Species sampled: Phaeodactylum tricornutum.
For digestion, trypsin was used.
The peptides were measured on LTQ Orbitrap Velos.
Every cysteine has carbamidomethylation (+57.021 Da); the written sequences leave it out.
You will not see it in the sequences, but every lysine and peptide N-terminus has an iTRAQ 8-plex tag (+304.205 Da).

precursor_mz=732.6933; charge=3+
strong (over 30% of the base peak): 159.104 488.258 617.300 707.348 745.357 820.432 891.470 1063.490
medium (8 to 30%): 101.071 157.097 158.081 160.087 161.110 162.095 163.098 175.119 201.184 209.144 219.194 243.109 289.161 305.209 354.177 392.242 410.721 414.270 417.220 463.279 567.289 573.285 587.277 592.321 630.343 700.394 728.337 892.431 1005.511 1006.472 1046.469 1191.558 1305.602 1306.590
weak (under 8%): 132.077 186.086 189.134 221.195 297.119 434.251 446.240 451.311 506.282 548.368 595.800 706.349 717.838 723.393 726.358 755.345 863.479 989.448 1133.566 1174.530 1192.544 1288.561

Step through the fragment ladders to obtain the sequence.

Precursor neutral mass is 2195.058 Da (m/z 732.6933, charge state 3+).

y series | from C-terminus | start H2O + H+ (19.018):
y1 175.119: +156.101 = R
y2 289.161: +114.042 = N
y3 417.220: +128.059 = Q
y4 488.258: +71.038 = A
y5 617.300: +129.042 = E
y6 745.357: +128.057 = Q
y7 892.431: +147.074 = F
y8 1006.472: +114.041 = N
y9 1063.490: +57.018 = G
y10 1191.558: +128.068 = Q
y11 1305.602: +114.044 = N
The whole peptide (MH+) lies 890.46 above the last y ion, matching unidentified residues

b ladder as read from the N-terminus, with a proton (1.007) as the base:
b1 392.242: +391.235 = S with the terminal +304.21
b2 463.279: +71.037 = A
b3 592.321: +129.042 = E
b4 707.348: +115.027 = D
b5 820.432: +113.084 = L/I
b6 891.470: +71.038 = A
b7 1005.511: +114.041 = N
b8 1133.566: +128.055 = Q

The spectrum is assigned to SAEDLANQGNFQEAQNR, calculated mass 2195.051 Da. Caveat: nothing in these steps tells L from I.

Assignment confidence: 99%
Assignments: 707.348 (b4); 820.432 (b5); 1063.490 (y9); 891.470 (b6); 617.300 (y5); 745.357 (y6); 488.258 (y4); 892.431 (y7); 1006.472 (y8); 1005.511 (b7); 289.161 (y2); 175.119 (y1); 592.321 (b3); 1191.558 (y10); 392.242 (b1); 463.279 (b2); 1046.469 (y9-NH3); 417.220 (y3); 728.337 (y6-NH3); 101.071 (Q immonium); 243.109 (int NQ); 1305.602 (y11); 587.277 (y10-H2O++); 1174.530 (y10-NH3); 186.086 (int AN); 1288.561 (y11-NH3); 863.479 (a6); 989.448 (y8-NH3); 1133.566 (b8)